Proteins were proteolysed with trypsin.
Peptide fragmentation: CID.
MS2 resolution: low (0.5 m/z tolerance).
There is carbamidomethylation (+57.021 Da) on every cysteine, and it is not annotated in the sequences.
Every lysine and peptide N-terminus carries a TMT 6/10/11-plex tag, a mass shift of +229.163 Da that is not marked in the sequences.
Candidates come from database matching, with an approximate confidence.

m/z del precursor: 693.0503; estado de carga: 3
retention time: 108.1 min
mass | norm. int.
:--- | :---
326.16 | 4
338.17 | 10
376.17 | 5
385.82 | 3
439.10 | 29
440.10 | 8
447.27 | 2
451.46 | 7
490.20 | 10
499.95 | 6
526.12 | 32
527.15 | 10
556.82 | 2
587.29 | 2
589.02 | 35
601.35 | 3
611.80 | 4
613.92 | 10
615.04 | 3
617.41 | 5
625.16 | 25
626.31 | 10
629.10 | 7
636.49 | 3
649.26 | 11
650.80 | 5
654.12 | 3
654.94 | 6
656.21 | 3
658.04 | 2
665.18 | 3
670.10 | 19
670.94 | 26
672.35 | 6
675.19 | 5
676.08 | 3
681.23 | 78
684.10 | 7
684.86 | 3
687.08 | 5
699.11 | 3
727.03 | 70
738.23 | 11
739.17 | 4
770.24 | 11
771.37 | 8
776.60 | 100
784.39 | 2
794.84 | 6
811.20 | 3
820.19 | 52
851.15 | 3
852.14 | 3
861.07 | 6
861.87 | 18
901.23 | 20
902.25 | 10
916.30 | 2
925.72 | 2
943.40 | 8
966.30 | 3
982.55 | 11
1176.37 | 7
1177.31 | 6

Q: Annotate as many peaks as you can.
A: b12++ 776.60, b11++ 727.03, b13++ 820.19, y10++ 589.02, y4 526.12, y3 439.10, y5 625.16, b6 901.23, b10++ 670.10, b14-H2O++ or b14-NH3++ 861.87, b5 770.24, y6 738.23, b9++ 613.92, b6 isotope 902.25, y4 isotope 527.15, y2 338.17, y5 isotope 626.31, b15-H2O++ or b15-NH3++ 943.40, y3 isotope 440.10, y8 966.30, y11++ 654.12

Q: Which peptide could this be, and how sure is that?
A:
#1 WSPVAMPLDLLVSTYR	99%

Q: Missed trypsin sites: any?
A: Missed sites: 0.

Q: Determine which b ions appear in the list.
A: b5, b6, b9, b10, b11, b12 and b13.

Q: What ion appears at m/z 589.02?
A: The peak at m/z 589.02 comes from y10++, that is, the last 10 residues (PLDLLVSTYR), charge 2+.